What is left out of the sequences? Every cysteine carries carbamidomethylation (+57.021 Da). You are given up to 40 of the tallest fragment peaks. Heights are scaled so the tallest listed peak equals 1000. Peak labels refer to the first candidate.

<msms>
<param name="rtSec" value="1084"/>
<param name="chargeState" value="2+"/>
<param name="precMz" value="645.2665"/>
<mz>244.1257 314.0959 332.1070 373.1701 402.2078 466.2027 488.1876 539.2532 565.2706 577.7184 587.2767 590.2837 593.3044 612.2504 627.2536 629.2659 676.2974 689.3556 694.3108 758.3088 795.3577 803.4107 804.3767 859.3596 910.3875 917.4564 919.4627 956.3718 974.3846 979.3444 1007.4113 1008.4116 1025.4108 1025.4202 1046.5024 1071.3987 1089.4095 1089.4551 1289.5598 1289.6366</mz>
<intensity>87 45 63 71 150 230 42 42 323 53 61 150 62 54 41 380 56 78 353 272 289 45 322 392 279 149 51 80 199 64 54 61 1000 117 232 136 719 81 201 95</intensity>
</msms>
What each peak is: 466.20 y4, 629.27 y5 +Y, 758.31 y6 +E, 859.36 y7 +T, 974.38 y8 +D, 1089.41 y9 +D, 402.21 y4-CH4SO, 565.27 y5-CH4SO, 612.25 y5-NH3, 694.31 y6-CH4SO, 795.36 y7-CH4SO, 910.39 y8-CH4SO, 956.37 y8-H2O, 1025.41 y9-CH4SO, 1071.40 y9-H2O, 314.10 internal DDT-H2O, 332.11 internal DDT
Match: SIDDTEYGSM[Oxidation]R [0.99]
Mods: oxidation on M10
Calculated monoisotopic mass: 1288.5241 Da
Explained intensity: 69%
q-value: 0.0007

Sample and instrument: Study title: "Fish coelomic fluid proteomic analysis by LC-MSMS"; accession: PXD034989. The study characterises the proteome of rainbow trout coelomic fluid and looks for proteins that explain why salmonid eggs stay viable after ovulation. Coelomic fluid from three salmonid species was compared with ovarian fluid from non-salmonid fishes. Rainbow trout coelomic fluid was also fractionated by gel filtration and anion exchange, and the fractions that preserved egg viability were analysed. The digesting enzyme was trypsin. What were the spectra measured on? timsTOF Pro.